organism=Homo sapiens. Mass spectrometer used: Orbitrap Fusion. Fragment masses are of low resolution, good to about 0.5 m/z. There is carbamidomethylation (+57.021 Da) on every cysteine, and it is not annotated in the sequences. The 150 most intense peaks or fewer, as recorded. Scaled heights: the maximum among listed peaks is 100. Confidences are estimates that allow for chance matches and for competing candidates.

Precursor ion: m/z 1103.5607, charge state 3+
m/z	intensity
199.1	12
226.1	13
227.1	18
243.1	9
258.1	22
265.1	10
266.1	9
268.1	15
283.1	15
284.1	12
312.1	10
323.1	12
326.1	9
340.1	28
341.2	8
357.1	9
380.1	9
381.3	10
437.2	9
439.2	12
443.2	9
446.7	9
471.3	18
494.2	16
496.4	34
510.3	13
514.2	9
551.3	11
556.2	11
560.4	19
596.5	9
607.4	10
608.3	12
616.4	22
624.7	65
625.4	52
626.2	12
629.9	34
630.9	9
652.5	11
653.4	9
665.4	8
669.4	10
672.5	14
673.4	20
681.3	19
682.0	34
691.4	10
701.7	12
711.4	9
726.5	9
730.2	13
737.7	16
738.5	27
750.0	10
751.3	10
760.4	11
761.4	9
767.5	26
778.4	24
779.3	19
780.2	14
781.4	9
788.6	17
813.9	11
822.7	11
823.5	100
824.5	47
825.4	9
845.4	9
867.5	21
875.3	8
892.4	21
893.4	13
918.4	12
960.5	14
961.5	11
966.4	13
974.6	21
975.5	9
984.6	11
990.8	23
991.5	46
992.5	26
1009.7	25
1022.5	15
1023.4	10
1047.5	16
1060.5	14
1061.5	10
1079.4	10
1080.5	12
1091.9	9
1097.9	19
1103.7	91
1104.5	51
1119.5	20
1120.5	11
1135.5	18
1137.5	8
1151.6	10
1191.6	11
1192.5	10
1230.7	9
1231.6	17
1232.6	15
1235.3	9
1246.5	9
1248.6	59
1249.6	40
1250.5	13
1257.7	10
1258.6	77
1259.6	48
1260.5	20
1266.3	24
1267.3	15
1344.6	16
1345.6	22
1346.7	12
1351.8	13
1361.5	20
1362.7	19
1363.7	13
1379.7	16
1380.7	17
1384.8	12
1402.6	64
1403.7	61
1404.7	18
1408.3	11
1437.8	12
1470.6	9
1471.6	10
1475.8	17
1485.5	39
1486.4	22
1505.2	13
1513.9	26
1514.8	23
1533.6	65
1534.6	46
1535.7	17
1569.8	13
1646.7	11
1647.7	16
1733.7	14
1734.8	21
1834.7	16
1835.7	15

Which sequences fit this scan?
- GPQGPGGGGINVQEILTSIMGSPNSHPSEELLK[Label:13C(6)15N(2)] (99%)

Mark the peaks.
y2 +LK[Label:13C(6)15N(2)] (268.1), y3 +L (381.3), y4 +E (510.3), y6 +SE (726.5), y7 +P (823.5), y8 +H (960.5), y9 +S (1047.5), y11 +PN (1258.6), y11^2 (629.9), y12 +S (1345.6), y13 +G (1402.6), y14 +M (1533.6), y15 +I (1646.7), y16^2 +S (867.5), y17^2 +T (918.4), y18^2 +L (974.6), y23^2 (1266.3), y26^2 +GGI (1379.7), y27^2 +G (1408.3), y29^2 +PG (1485.5), y30^2 +G (1513.9), b3 +GPQ (283.1), b4 +G (340.1), b5 +P (437.2), b6 +G (494.2), b7 +G (551.3), b8 +G (608.3), b9 +G (665.4), b10 +I (778.4), b11 +N (892.4), b12 +V (991.5), b12^2 (496.4), b13 +Q (1119.5), b14 +E (1248.6), b17^2 +ILT (788.6), b4-NH3 (323.1), b10-H2O (760.4), b14-NH3 (1231.6), b15-NH3 (1344.6), y7+i (824.5), b11+i (893.4), b12+i (992.5), b13+i (1120.5), b14-NH3+i (1232.6), b14+i (1249.6), y11+i (1259.6), y12+i (1346.7), y13+i (1403.7), y14+i (1534.6)

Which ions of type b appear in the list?
b3, b4, b5, b6, b7, b8, b9, b10, b11, b12, b13, b14 and b17.

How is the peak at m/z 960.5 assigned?
The peak at m/z 960.5 is the ion y8, which here means the last 8 residues (HPSEELLK), charge 1+.